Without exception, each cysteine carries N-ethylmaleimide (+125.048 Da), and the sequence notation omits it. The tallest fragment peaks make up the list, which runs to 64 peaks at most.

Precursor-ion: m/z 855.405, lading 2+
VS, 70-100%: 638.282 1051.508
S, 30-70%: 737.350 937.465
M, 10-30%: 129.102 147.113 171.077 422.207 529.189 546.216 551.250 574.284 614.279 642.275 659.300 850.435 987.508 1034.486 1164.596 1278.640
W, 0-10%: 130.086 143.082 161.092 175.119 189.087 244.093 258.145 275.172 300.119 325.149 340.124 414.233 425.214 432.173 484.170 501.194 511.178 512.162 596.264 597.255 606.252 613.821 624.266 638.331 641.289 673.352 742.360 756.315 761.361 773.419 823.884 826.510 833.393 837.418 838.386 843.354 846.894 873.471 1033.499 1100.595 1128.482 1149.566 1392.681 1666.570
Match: STENNINSIVSEM[Oxidation]QK, probability 99%
Formula: C68H116N20O29S
Intensity explained: 81%
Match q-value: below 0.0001
Precursor neutral mass: 1708.795 Da
Order not shown by the fragments: S1-T2
Fragment ions: 129.10 is y1-H2O, 130.09 is y1-NH3, 147.11 is y1, 161.09 is a2, 171.08 is b2-H2O, 189.09 is b2, 244.09 is int EN, 258.15 is y2-NH3, 275.17 is y2, 300.12 is b3-H2O, 414.23 is int NSIV, 422.21 is y3, 432.17 is b4, 529.19 is b5-NH3, 546.22 is b5, 551.25 is y4, 574.28 is y10-NH3 2+, 638.28 is y5, 641.29 is b6-H2O, 642.28 is b6-NH3, 659.30 is b6, 673.35 is y6-CH4SO, 737.35 is y6, 756.32 is b7-NH3, 761.36 is y13 2+, 843.35 is b8-NH3, 846.89 is p-NH3 2+, 850.44 is y7, 873.47 is y8-CH4SO, 937.47 is y8, 987.51 is y9-CH4SO, 1033.50 is y9-H2O, 1034.49 is y9-NH3, 1051.51 is y9, 1100.60 is y10-CH4SO, 1164.60 is y10, 1278.64 is y11, 1392.68 is y12

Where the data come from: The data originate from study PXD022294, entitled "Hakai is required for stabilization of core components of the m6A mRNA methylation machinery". Sampled organism(s): Drosophila melanogaster. Recorded for this sample: strain: S2R+; material: cells; genotype: control knockdown (lacZ dsRNA). The proteins underwent trypsin digestion. Fragmentation: HCD; instrument: Q Exactive Plus.